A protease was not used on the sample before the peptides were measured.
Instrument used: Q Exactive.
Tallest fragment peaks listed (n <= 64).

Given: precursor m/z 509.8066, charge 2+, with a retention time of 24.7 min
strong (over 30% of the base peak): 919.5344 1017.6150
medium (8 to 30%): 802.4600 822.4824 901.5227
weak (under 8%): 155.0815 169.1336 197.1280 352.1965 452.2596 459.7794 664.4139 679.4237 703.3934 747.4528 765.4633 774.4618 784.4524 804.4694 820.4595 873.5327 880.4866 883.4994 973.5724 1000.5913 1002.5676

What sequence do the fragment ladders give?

Precursor: m/z 509.8066; charge: 2+; neutral mass: 1017.599 Da.

y-ion ladder, read starting at the C-terminus, from H2O plus a proton (19.018):
y ion 664.4139: +645.3961 = residues not identified by this step
y ion 765.4633: +101.0494 = T
y ion 822.4824: +57.0191 = G
y ion 919.5344: +97.0520 = P
Gap from the last y ion to MH+: 99.07 = V

b ladder, starting at 1.007 for a proton, read from the N-terminus:
b2 197.1280: +196.1207 = possibly P + V
b ion 802.4600: +605.3320 = residues not identified by this step
b ion 901.5227: +99.0627 = V
From the final b ion to the full peptide (MH+, water subtracted): 99.07 = V

From b 802.4600, y 664.4139 and the neutral mass: 447.26 = residues not identified by this step

These singly charged ions give only part of the sequence: VPGT[447.26]VV.

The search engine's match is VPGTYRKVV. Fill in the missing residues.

447.26: YRK, 447.259 by calculation
Total: 1017.597 Da calculated, 1017.599 Da from the precursor.

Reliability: very strong
Peak assignments: 919.53 y8, 822.48 y7, 901.52 b8, 802.46 b7, 765.46 y6, 774.46 a7, 784.45 b7-18, 169.13 a2, 664.41 y5, 873.53 a8, 804.47 y7-18, 197.13 b2, 747.45 y6-18, 155.08 int. PG